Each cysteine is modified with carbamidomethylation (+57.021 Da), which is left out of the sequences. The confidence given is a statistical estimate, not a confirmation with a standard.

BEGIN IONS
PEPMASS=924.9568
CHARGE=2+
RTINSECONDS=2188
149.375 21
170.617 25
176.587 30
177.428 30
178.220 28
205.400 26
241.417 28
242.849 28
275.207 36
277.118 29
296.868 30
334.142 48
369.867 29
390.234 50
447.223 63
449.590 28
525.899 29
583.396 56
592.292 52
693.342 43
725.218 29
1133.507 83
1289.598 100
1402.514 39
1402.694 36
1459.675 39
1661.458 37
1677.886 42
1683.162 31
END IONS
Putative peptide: IGFELGVNYYTSN[+0.9840]DKK (confidence 90%)
Mods: deamidation on N13
Molecular formula: C84H125N19O28
Error: +2.6 ppm
Cleavages seen: 7 of 15
Source protein: Outer membrane protein beta-barrel domain-containing protein (Fjoh_1311, A5FKD0)
Position in protein: 93-108
Annotated peaks: y(2) = 275.207, int FE = 277.118, int GFE = 334.142, y(3) = 390.234, b(4) = 447.223, y(5) = 592.292, y(6) = 693.342, y(9) = 1133.507, y(11) = 1289.598, y(12) = 1402.694, b(13) = 1459.675

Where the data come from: Sample: Flavobacterium johnsoniae UW101. Sample conditions: strain: UW101; extract: SDS-PAGE gel bands, trypsin digest. The proteins were cleaved with trypsin. Note that the instrument was Orbitrap Fusion Lumos.